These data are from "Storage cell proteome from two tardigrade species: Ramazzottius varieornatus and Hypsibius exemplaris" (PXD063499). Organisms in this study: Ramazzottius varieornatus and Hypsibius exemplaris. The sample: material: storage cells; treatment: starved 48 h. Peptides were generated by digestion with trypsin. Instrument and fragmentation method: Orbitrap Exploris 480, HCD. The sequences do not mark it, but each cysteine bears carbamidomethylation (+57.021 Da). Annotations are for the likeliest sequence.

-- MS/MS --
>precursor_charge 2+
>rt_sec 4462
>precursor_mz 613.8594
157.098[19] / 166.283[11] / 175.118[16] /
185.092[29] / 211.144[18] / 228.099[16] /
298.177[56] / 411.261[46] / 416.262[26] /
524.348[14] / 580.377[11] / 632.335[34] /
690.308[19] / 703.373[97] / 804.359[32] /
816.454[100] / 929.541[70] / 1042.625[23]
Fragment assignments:
157.098  a2
175.118  y1
185.092  b2
211.144  int. PI
298.177  b3
411.261  b4
416.262  y4
524.348  b5
632.335  y6
703.373  y7
816.454  y8
929.541  y9
1042.625  y10
Interpretation: SPILIATDVAAR, secure
Mods: none | Formula: C54H95N15O17 | Share of listed intensity explained: 86% | Measured neutral mass: 1225.704 Da | Residues whose order the peaks leave open: S1-P2, T7-D8, V9-A11